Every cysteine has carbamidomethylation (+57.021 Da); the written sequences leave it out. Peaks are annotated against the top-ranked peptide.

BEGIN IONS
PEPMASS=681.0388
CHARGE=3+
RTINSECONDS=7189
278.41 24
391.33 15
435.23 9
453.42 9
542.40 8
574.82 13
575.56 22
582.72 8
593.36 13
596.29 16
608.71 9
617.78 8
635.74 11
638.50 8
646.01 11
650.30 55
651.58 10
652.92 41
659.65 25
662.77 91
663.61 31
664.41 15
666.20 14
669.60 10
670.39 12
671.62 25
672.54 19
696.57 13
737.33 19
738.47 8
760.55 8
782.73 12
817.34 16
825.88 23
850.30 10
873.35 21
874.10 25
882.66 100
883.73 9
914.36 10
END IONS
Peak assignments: y3 +LPR(+6.02) at 391.33 | y5 +DS at 593.36 | b15^2 at 782.73 | b16^2 +S at 825.88 | b17^2 +L at 882.66 | y17-H2O^3 at 617.78 | y11^2 or b11^2 at 596.29 | y6 or b6 at 650.30 | y12^2 or b12^2 at 652.92 | y13^2 or b13^2 at 696.57 | y7 or b7 at 737.33 | b8 or y8 at 850.30
Likeliest peptide: DGHNLISLLEVLSGDSLPR(+6.02)
Confidence in the match: confident, 99%
Mods: a heavy SILAC label on R19; Theoretical neutral mass: 2040.0947 Da; Precursor mass error: -0.1 ppm; Share of listed intensity explained: 40%; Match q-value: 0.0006; Neutral mass: 2040.095 Da; Order not shown by the fragments: D1-G14, P18-R19

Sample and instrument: Sample organism: Mus musculus. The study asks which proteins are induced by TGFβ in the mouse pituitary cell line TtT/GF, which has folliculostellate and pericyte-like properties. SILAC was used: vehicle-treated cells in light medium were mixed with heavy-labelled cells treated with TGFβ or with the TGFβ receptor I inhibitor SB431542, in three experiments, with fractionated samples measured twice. The sample: strain: TtT/GF; material: cultured cells; silac mix: vehicle (light) and TGFβ (heavy); fraction: fraction 4. Digestion: trypsin. The experiment used LTQ Orbitrap as its mass spectrometer. Fragment masses are of low resolution, good to about 0.5 m/z.